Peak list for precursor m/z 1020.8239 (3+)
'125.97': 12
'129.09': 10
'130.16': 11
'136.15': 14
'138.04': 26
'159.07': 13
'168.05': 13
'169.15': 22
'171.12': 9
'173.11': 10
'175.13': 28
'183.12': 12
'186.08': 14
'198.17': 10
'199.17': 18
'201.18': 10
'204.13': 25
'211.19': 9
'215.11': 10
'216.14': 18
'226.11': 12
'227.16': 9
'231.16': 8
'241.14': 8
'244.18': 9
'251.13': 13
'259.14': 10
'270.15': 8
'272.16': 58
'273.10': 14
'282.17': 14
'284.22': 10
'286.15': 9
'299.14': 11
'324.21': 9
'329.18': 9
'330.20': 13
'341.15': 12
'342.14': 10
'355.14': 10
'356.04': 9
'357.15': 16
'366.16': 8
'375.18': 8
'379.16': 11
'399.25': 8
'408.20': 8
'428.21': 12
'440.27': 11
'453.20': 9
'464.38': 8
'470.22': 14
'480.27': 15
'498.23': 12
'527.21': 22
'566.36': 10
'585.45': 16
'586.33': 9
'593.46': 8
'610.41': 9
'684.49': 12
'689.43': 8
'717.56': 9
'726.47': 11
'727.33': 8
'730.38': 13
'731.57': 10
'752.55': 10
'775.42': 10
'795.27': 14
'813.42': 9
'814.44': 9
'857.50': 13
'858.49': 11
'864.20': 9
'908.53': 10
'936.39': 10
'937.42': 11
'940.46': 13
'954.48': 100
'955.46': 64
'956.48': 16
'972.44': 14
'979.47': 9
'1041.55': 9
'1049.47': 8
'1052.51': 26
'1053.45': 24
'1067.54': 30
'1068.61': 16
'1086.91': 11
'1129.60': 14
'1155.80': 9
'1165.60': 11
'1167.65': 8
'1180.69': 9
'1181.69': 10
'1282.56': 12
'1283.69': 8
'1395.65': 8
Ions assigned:
mz,ion
175.13,y1
272.16,y2
1052.51,y9
1165.60,y10
1129.60,y20^2
159.07,b2
375.18,b4
940.46,b9
1167.65,b11
1282.56,b12
341.15,y3-H3PO4
440.27,y4-H3PO4
857.50,y8-H3PO4
937.42,y8-H2O
954.48,y9-H3PO4
1067.54,y10-H3PO4
1180.69,y11-H3PO4
357.15,b4-H2O
470.22,b5-H2O
775.42,b15-H2O^2 or a8
1395.65,b13 or y13-H3PO4
1068.61,y10-H3PO4 iso1
1283.69,b12 iso1
ID: ASESITDVHLNDLATSQILPSNESVS(ph)PR
Reliability: probable, 95%
Modified residues: phosphorylation on S26 | Elemental formula: C125H207N36O51P | Precursor error: +1.6 ppm | Intensity explained: 32% | Cleavages seen: 10 of 27 | Protein: Ubiquitin carboxyl-terminal hydrolase 33 (Usp33, Q8R5K2) | Species: Mus musculus | Residues whose order the peaks leave open: A1-S2, E3-S4, I5-V8, L10-N11, L13-I18, P20-S26

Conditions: The sample under study is from Mus musculus. Spectra were acquired on Orbitrap Fusion Lumos. Fragment tolerance: 0.5 m/z.